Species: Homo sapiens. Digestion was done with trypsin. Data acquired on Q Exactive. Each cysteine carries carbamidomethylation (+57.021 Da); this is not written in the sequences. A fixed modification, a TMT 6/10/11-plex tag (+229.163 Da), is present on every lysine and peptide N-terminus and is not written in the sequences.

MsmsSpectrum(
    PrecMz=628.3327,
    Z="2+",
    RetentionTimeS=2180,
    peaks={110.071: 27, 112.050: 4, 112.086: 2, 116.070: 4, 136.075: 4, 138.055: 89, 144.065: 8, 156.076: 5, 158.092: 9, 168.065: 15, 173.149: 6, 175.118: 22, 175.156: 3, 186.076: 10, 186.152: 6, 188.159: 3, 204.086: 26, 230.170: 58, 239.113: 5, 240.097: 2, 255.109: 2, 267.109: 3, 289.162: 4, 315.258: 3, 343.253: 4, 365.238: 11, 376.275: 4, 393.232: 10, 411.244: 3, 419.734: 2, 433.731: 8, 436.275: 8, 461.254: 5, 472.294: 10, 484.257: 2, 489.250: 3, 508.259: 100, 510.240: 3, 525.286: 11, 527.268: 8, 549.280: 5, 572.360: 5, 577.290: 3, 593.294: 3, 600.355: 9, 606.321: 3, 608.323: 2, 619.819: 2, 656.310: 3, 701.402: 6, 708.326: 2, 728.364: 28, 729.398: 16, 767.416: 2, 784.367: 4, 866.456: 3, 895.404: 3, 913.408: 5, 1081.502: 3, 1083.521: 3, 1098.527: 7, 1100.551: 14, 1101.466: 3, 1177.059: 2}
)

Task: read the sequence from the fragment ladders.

Precursor (2+) at m/z 628.3327: neutral mass 1254.651 Da.

We read the y series from the C-terminus, starting from water plus a proton (19.018):
y1 175.118: +156.100 = R
y2 289.162: +114.044 = N
y4 527.268: +238.106 = a gap that fits H + T (order open)
y5 656.310: +129.042 = E
y6 784.367: +128.057 = Q
y7 913.408: +129.041 = E
MH+ minus the last y ion: 342.25 = L/I with the terminal +229.16

b ions in order from the N-terminus, measured from a proton (1.007):
b1 343.253: +342.246 = L/I with the terminal +229.16
b2 472.294: +129.041 = E
b3 600.355: +128.061 = Q
b4 729.398: +129.043 = E
b5 866.456: +137.058 = H
Step from the last b ion to MH+ less water: 371.19 = an unassigned stretch

From b 866.456, y 289.162 and the neutral mass: 101.05 = T

Matched to LEQEHTNR, 1254.652 Da calc. Note that the steps do not separate L from I.

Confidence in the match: 99%
Marked peaks: {"y1": 175.12, "y2": 289.16, "y4": 527.27, "y5": 656.31, "y6": 784.37, "y7": 913.41, "b1": 343.25, "b2": 472.29, "b3": 600.36, "b4": 729.40, "b5": 866.46, "b5^2": 433.73, "b6^2": 484.26, "y1-NH3": 158.09, "y4-NH3": 510.24, "y7-H2O": 895.40, "a1": 315.26, "a3": 572.36, "a4": 701.40, "precursor-NH3^2": 619.82, "imm(H)": 110.07, "imm(R-NH3)": 112.09, "whole tag": 230.17}